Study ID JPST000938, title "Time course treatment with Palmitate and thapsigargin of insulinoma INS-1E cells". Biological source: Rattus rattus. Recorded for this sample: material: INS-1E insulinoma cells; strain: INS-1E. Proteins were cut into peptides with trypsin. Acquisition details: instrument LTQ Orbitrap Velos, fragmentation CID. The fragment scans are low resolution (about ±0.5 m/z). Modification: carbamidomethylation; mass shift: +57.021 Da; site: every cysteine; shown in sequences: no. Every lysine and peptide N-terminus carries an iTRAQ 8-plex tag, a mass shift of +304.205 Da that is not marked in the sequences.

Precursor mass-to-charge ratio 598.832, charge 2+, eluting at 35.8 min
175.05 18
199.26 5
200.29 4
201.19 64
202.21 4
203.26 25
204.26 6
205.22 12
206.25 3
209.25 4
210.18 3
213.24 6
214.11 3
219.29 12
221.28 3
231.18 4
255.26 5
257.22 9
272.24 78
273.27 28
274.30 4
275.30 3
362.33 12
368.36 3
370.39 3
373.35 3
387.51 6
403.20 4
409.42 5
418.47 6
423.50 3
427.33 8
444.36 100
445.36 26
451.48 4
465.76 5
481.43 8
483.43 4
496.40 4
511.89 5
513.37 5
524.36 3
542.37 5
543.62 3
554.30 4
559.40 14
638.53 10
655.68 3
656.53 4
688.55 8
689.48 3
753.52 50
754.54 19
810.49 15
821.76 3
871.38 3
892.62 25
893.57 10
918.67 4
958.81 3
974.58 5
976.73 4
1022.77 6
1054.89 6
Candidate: GFEDGIVR, probability 99%
Molecular formula: C46[13C]7H85N14[15N]O16
Backbone bonds with an ion: 6 of 7
Observed mass: 1195.649 Da
Peak assignments: y1 = 175.05, y3 = 387.51, y4 = 444.36, y5 = 559.40, y6 = 688.55, b1 = 362.33, b3 = 638.53, b4 = 753.52, b5 = 810.49, b7 = 1022.77, y2-NH3 = 257.22, y3-NH3 = 370.39, y4-NH3 = 427.33, y5-NH3 = 542.37, a2 = 481.43, y4 M+1 = 445.36, y6 M+1 = 689.48, b4 M+1 = 754.54